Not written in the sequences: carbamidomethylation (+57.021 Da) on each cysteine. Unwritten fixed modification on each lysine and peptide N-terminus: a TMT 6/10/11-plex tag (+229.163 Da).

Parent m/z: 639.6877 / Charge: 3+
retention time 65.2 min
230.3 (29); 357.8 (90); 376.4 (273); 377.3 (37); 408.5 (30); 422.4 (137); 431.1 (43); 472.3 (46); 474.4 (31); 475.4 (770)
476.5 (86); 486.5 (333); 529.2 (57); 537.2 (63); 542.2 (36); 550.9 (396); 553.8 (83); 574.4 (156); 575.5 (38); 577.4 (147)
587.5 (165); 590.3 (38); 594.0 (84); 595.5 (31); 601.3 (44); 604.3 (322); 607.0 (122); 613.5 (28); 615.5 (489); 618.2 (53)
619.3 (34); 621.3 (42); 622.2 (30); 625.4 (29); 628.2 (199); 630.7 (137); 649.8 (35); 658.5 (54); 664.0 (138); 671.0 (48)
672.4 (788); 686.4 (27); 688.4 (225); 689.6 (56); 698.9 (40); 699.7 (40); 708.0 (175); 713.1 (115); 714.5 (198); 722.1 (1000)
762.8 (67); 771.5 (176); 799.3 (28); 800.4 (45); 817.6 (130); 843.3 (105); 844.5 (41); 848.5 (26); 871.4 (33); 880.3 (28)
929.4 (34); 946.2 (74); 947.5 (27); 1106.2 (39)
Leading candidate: SFLHEQEENVVK 99%
Mods: only the fixed ones | Calculated monoisotopic mass: 1916.0409 Da | Share of listed intensity explained: 66% | Source protein: Ras GTPase-activating-like protein IQGAP2 (IQGAP2, Q13576) | Order not fixed by the main ion series: S1-L3
Identified fragments: y1+ (376.4), y2+ (475.4), y3+ (574.4), y4+ (688.4), y5+ (817.6), y9++ (671.0), b3+ (577.4), b4+ (714.5), b4++ (357.8), b5++ (422.4), b6++ (486.5), b7++ (550.9), b8++ (615.5), b9++ (672.4), b10++ (722.1), b11++ (771.5), b10-H2O++ (713.1), y1+ iso1 (377.3), y2+ iso1 (476.5), y3+ iso1 (575.5)

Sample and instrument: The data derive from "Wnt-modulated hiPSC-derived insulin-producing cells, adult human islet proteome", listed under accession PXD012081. The specimen is from Homo sapiens. Conditions of this sample: run type: fraction series; material: hiPSC-derived pancreatic endocrine cells and adult pancreatic islets (mixed in TMT pool); extract: basic pH reversed-phase peptide fraction. The proteins had been digested by trypsin. The instrument was Orbitrap Fusion, and the fragmentation method was CID. Fragment m/z values are accurate only to about 0.5.